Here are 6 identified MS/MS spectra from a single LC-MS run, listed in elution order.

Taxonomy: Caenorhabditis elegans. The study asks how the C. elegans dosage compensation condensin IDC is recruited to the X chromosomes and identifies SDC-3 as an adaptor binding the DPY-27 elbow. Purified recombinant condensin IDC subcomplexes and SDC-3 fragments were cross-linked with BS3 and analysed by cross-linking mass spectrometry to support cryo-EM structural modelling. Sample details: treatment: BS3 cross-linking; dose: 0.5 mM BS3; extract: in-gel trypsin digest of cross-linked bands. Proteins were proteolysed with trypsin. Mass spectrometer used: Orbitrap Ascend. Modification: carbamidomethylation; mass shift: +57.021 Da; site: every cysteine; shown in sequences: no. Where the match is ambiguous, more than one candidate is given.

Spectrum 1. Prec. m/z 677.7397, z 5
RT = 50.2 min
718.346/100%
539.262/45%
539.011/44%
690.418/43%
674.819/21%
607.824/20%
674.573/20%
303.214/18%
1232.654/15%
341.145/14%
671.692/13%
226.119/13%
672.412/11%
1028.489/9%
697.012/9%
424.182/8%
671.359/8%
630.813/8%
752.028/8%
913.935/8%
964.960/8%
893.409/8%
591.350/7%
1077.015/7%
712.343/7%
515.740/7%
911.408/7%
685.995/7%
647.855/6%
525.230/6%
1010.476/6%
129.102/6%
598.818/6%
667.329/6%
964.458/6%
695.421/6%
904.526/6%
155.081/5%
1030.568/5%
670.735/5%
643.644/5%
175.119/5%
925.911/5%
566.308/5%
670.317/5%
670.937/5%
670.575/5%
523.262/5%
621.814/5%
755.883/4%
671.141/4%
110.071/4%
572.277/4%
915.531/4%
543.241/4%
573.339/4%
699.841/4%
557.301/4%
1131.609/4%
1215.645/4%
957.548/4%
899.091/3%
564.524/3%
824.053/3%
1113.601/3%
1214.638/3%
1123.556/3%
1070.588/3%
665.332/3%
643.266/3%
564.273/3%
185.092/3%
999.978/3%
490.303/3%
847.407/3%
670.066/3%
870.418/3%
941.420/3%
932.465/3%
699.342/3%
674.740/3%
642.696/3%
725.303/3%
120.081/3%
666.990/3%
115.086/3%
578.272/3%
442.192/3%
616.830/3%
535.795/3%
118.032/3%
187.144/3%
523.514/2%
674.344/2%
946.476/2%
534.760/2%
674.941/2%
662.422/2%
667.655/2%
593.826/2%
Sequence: KTIFTVPQDTTPGATSNDLHHLVSVM(ox)CDKR (confident)
Modified residues: oxidation on M26
Molecular formula: C144H234N42O48S2
Assignments: 110.071 imm. H; 120.081 imm. F; 155.081 internal-PG; 175.119 y1; 226.119 internal-PQ; 303.214 y2; 341.145 internal-PQD; 442.192 internal-PQDT; 490.303 b4; 543.241 internal-PQDTT; 557.301 b10-H2O(2+); 566.308 b10(2+); 573.339 b5-H2O; 578.272 y4; 591.350 b5; 598.818 y10-CH4SO(2+); 607.824 b11-H2O(2+); 616.830 b11(2+); 621.814 y10-H2O(2+); 630.813 y10(2+); 662.422 a6; 666.990 y17(3+); 667.329 y17(3+) M+1; 672.412 b6-H2O; 685.995 y18(3+); 690.418 b6; 699.342 y11(2+); 699.841 y11(2+) M+1; 718.346 y19(3+); 725.303 y5; 752.028 y20(3+); 755.883 y12(2+); 824.053 y22(3+); 847.407 y7-CH4SO; 870.418 y14(2+); 899.091 y24(3+); 911.408 y7; 913.935 y15(2+); 915.531 b8; 932.465 y16-CH4SO(2+); 946.476 y8-CH4SO; 964.458 y16(2+); 964.960 y16(2+) M+1; 999.978 y17(2+); 1010.476 y8; 1028.489 y18(2+); 1077.015 y19(2+); 1113.601 b10-H2O; 1123.556 y9; 1131.609 b10; 1214.638 b11-H2O; 1215.645 b11-H2O M+1; 1232.654 b11

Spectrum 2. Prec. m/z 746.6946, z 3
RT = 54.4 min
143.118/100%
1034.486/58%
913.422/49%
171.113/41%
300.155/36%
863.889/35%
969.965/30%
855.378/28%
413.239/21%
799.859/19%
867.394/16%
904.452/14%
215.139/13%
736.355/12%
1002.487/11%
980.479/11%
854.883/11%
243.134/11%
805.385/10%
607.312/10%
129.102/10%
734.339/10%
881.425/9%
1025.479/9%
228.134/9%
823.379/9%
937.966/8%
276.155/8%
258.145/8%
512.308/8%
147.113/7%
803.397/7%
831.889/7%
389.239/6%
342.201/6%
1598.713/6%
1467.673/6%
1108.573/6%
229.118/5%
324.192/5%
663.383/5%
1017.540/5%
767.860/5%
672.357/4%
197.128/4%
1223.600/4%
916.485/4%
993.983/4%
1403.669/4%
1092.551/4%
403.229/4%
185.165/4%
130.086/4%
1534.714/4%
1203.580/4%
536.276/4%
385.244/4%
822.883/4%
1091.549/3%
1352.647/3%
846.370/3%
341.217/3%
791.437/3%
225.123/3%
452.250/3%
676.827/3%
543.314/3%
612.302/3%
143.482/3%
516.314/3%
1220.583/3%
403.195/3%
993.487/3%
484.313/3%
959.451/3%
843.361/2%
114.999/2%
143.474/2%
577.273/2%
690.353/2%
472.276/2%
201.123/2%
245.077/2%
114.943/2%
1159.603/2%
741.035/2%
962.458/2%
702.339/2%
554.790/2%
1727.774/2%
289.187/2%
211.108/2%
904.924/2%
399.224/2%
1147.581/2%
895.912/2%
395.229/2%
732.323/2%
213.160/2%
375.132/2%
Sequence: AVELVQMDEDKLMEAM(ox)IEK (confident)
Modified residues: oxidation on M16
Molecular formula: C94H160N22O34S3
Assignments: 129.102 y1-H2O; 130.086 y1-NH3; 143.118 a2; 147.113 y1; 171.113 b2; 185.165 internal-LV-CO; 201.123 internal-VE-CO; 211.108 internal-VE-H2O; 213.160 internal-LV; 215.139 internal-EL-CO; 225.123 internal-EL-H2O; 228.134 internal-VQ; 229.118 internal-VE; 243.134 internal-EL; 245.077 internal-DE; 258.145 y2-H2O; 276.155 y2; 300.155 b3; 324.192 internal-VEL-H2O; 341.217 internal-LVQ; 342.201 internal-VEL; 375.132 internal-QMD; 385.244 a4; 389.239 y3; 395.229 b4-H2O; 413.239 b4; 472.276 y4-CH4SO; 484.313 a5; 512.308 b5; 536.276 y4; 543.314 y5-CH4SO; 554.790 y9(2+); 607.312 y5; 612.302 y10(2+); 672.357 y6-CH4SO; 676.827 y11(2+); 702.339 y12-CH4SO(2+); 734.339 y12(2+); 736.355 y6; 767.860 y13-CH4SO(2+); 799.859 y13(2+); 803.397 y7-CH4SO; 831.889 y14-CH4SO(2+); 854.883 y14-H2O(2+); 855.378 y14-NH3(2+); 863.889 y14(2+); 867.394 y7; 881.425 y15-CH4SO(2+); 913.422 y15(2+); 916.485 y8-CH4SO; 937.966 y16-CH4SO(2+); 969.965 y16(2+); 980.479 y8; 1002.487 y17-CH4SO(2+); 1025.479 y17-H2O(2+); 1034.486 y17(2+); 1091.549 y9-NH3; 1092.551 y9-NH3 M+1; 1108.573 y9; 1159.603 y10-CH4SO; 1223.600 y10; 1352.647 y11; 1403.669 y12-CH4SO; 1467.673 y12; 1534.714 y13-CH4SO; 1598.713 y13

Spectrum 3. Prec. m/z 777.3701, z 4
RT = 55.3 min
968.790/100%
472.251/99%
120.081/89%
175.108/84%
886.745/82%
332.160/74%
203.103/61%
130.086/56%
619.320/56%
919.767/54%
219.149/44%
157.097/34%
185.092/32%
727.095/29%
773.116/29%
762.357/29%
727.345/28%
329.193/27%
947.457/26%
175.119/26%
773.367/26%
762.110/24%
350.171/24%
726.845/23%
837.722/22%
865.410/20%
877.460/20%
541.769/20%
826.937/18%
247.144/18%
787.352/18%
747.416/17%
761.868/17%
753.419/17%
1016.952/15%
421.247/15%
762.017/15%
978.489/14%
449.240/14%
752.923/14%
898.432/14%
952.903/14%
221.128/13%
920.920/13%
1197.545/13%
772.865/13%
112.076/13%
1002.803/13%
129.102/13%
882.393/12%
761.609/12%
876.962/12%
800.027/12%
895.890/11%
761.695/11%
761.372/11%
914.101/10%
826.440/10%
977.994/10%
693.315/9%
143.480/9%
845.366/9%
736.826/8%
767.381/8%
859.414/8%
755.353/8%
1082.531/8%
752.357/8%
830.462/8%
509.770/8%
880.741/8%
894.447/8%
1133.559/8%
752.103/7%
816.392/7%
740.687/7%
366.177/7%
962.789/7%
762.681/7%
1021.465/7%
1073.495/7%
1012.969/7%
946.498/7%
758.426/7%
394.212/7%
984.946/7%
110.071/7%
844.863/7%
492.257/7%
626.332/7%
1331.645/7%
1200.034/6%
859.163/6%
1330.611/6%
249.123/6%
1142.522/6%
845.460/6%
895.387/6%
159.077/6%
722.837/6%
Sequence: TTFVFLDHLKDTDTSGMDSTM(ox)KFPAER (confident)
Modified residues: oxidation on M21
Molecular formula: C135H208N34O46S2
Assignments: 110.071 imm. H; 120.081 imm. F; 175.108 a2; 175.119 y1; 185.092 b2-H2O; 203.103 b2; 219.149 internal-FV-CO; 221.128 internal-TF-CO; 247.144 internal-FV; 249.123 internal-TF; 332.160 b3-H2O; 350.171 b3; 366.177 internal-LDH; 394.212 internal-FVF; 421.247 a4; 449.240 b4; 472.251 y4; 509.770 y9-CH4SO(2+); 541.769 y9(2+); 619.320 y5; 693.315 y12(2+); 726.845 y25(4+); 727.095 y25(4+) M+1; 727.345 y25(4+) M+2; 736.826 y13(2+); 747.416 y6; 752.103 y26(4+); 752.357 y26(4+) M+1; 755.353 y14-CH4SO(2+); 761.372 p-CH4SO(4+); 767.381 b13(2+); 772.865 p-H2O(4+); 773.116 p-NH3(4+); 773.367 p-NH3(4+) M+1; 787.352 y14(2+); 800.027 y21(3+); 837.722 y22(3+); 844.863 y15(2+); 845.366 y15(2+) M+1; 886.745 y23(3+); 894.447 y7; 895.387 y16(2+); 895.890 y16(2+) M+1; 919.767 y24(3+); 952.903 y17(2+); 968.790 y25(3+); 984.946 y18-CH4SO(2+); 1012.969 b18(2+); 1016.952 y18(2+); 1073.495 y19(2+); 1082.531 y9; 1133.559 y10-CH4SO

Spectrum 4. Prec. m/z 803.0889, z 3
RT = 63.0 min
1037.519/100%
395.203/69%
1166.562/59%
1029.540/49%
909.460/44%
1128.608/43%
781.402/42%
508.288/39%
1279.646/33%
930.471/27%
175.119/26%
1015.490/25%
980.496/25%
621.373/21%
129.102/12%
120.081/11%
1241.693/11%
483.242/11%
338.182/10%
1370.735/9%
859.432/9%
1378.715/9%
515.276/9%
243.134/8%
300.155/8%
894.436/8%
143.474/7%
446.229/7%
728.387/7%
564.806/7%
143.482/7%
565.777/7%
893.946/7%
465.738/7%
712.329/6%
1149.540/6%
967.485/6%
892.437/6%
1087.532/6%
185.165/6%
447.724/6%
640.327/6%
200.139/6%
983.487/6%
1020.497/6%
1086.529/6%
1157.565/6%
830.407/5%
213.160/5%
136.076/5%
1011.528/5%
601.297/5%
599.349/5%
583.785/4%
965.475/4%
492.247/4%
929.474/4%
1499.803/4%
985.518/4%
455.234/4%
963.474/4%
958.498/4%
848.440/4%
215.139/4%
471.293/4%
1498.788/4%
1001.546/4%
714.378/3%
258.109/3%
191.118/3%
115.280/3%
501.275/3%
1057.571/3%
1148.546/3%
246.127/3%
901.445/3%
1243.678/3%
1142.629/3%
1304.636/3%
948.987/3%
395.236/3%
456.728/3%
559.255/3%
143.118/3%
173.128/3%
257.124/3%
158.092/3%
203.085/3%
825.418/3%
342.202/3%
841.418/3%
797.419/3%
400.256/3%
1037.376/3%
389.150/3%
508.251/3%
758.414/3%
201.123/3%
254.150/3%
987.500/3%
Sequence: AKASIQEMAVVLEGAQCIIGYR (confident)
Modified residues: only the fixed ones
Molecular formula: C104H175N29O32S2
Assignments: 136.076 imm. Y; 158.092 y1-NH3; 173.128 internal-SI-CO; 175.119 y1; 185.165 internal-VL-CO; 200.139 b2; 201.123 internal-SI; 203.085 internal-MA; 213.160 internal-VL; 215.139 internal-LE-CO; 243.134 internal-LE; 254.150 b3-NH3; 257.124 internal-GAQ; 258.109 internal-QE; 300.155 internal-LEG; 338.182 y2; 342.202 internal-VLE; 389.150 internal-QEM; 395.203 y3; 400.256 internal-KASI; 455.234 y7(2+); 465.738 b9(2+); 471.293 b5; 508.288 y4; 515.276 b10(2+); 564.806 b11(2+); 583.785 y10(2+); 599.349 b6; 621.373 y5; 640.327 y11(2+); 714.378 b14(2+); 728.387 b7; 781.402 y6; 841.418 b8-H2O; 859.432 b8; 892.437 y7-NH3; 893.946 b17(2+); 909.460 y7; 930.471 b9; 963.474 y8-NH3; 980.496 y8; 1001.546 a10; 1011.528 b10-H2O; 1020.497 y9-NH3; 1029.540 b10; 1037.519 y9; 1128.608 b11; 1148.546 y10-H2O; 1149.540 y10-NH3; 1166.562 y10; 1241.693 b12; 1279.646 y11; 1370.735 b13; 1378.715 y12; 1498.788 b15; 1499.803 b15 M+1

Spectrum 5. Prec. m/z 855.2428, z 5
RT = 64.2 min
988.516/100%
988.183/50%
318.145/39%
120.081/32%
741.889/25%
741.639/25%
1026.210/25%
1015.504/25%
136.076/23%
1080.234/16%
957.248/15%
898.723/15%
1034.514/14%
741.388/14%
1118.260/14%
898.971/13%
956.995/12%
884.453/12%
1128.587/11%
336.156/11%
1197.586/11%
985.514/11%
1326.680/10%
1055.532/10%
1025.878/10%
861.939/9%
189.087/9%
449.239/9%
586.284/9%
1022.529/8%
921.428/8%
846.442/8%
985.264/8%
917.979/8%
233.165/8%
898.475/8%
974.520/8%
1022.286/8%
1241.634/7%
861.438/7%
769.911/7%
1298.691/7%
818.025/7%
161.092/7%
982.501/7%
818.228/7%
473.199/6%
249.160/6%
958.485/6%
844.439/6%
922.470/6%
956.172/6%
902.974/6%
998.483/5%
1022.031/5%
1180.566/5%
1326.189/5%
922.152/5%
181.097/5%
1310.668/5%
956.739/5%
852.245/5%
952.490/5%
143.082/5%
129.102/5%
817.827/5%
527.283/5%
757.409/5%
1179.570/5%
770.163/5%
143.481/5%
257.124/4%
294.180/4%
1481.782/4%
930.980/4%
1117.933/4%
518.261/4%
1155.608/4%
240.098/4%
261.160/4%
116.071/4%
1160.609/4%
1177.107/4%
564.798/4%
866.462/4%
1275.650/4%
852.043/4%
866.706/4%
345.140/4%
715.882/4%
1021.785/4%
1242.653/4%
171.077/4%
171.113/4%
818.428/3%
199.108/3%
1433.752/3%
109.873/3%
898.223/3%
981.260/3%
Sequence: STFLSEQQLYLPTLGIENKPHVAFEMGLLGNSGMFFKK (probable)
Modified residues: none
Molecular formula: C197H303N47O55S2
Assignments: 120.081 imm. F; 129.102 y1-H2O; 136.076 imm. Y; 161.092 a2; 171.077 b2-H2O; 189.087 b2; 318.145 b3-H2O; 336.156 b3; 345.140 internal-SEQ; 449.239 b4; 473.199 internal-SEQQ; 518.261 b5-H2O; 564.798 y10(2+); 757.409 y6; 844.439 y7; 884.453 y24(3+); 921.428 b8; 922.152 y25(3+); 958.485 y8; 988.183 y27(3+); 988.516 y27(3+) M+1; 998.483 y9-NH3; 1015.504 y9; 1025.878 y28(3+); 1026.210 y28(3+) M+1; 1034.514 b9; 1055.532 y19(2+); 1080.234 y29(3+); 1117.933 y30(3+); 1118.260 y30(3+) M+1; 1128.587 y10; 1160.609 y31(3+); 1179.570 b10-H2O; 1180.566 b10-NH3; 1197.586 b10; 1275.650 b23-NH3(2+); 1298.691 y12; 1310.668 b11; 1326.189 y24(2+); 1326.680 y24(2+) M+1; 1481.782 y27(2+)

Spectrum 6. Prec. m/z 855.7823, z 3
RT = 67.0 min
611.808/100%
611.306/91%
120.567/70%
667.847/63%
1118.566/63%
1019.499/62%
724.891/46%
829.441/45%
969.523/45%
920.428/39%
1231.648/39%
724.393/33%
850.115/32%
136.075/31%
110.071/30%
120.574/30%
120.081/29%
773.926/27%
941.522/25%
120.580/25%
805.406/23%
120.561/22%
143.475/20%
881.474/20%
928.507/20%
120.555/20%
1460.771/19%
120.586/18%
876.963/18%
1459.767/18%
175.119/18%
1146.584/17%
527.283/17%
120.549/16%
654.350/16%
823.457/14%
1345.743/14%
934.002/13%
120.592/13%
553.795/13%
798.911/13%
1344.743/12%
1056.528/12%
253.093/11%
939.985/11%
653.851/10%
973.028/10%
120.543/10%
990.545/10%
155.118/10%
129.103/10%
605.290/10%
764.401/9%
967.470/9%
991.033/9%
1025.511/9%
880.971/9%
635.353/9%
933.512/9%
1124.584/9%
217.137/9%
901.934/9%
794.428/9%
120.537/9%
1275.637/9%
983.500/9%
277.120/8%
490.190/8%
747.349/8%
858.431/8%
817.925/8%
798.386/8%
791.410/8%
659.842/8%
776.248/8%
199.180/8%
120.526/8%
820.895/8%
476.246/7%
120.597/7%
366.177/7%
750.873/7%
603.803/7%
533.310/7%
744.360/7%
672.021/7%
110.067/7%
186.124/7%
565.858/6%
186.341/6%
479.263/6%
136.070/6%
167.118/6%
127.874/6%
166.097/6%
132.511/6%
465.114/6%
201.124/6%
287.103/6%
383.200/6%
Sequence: REFYFLIHDILVVDSLEEATR (confident)
Modified residues: none
Molecular formula: C118H181N29O35
Assignments: 110.071 imm. H; 120.081 imm. F; 136.075 imm. Y; 175.119 y1; 201.124 internal-SL; 253.093 internal-HD; 277.120 internal-EF; 366.177 internal-IHD; 476.246 y4; 479.263 internal-LIHD; 553.795 b8(2+); 605.290 y5; 611.306 b9(2+); 611.808 b9(2+) M+1; 667.847 b10(2+); 724.393 b11(2+); 724.891 b11(2+) M+1; 773.926 b12(2+); 798.911 y14(2+); 805.406 y7; 823.457 b13(2+); 850.115 p-NH3(3+); 880.971 b14(2+); 920.428 y8; 941.522 a7; 969.523 b7; 1019.499 y9; 1118.566 y10; 1231.648 y11; 1344.743 y12; 1345.743 y12 M+1; 1459.767 y13; 1460.771 y13 M+1